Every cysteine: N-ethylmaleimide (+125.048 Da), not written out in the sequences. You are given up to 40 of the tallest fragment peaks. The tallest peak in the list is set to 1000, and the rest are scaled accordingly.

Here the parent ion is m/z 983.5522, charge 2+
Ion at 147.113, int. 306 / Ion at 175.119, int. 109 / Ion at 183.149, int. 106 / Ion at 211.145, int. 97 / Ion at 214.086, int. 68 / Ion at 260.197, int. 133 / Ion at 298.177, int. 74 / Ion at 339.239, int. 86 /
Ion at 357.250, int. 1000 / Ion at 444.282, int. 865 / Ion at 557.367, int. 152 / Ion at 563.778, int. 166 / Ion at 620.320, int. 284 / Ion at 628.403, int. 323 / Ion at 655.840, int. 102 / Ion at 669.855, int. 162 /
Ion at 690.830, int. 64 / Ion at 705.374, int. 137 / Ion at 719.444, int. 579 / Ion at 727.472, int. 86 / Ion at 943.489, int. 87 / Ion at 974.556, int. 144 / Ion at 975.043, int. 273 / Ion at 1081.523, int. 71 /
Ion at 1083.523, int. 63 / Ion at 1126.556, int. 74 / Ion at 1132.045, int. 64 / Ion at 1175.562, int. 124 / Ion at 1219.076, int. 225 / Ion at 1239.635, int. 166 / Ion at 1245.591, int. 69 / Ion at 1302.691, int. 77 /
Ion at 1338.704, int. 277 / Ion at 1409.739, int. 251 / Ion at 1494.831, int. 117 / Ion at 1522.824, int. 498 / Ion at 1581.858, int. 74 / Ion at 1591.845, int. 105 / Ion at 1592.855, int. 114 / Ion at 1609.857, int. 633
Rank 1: VANEDVRDINLVAISPLK, probability 99%
Chemical formula: C86H148N24O28
Calculated monoisotopic mass: 1965.0895 Da
Share of listed intensity explained: 87%
Residues the ladder does not order: V1-D5, V6-N10
Fragment assignments:
147.113 → y1
260.197 → y2
357.250 → y3
444.282 → y4
557.367 → y5
628.403 → y6
727.472 → y7
719.444 → y13 2+
1126.556 → b10
563.778 → b10 2+
1239.635 → b11
620.320 → b11 2+
1338.704 → b12
669.855 → b12 2+
1409.739 → b13
705.374 → b13 2+
1522.824 → b14
1609.857 → b15
339.239 → y3-H2O
1591.845 → b15-H2O
1494.831 → a14
1581.858 → a15
974.556 → precursor-H2O 2+
975.043 → precursor-NH3 2+
183.149 → internal PL-CO
211.145 → internal PL
298.177 → internal ISP
1592.855 → b15-H2O isotope

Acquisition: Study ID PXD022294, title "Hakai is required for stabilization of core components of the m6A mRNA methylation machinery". The sample was sourced from Drosophila melanogaster. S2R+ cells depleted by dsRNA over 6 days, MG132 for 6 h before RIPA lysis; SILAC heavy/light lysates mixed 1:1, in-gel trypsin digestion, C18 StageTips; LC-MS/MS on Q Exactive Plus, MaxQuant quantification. Experimental condition: strain: S2R+; material: cells; genotype: control knockdown (lacZ dsRNA). Cleavage enzyme: trypsin. Note that the data were acquired on Q Exactive Plus with HCD fragmentation.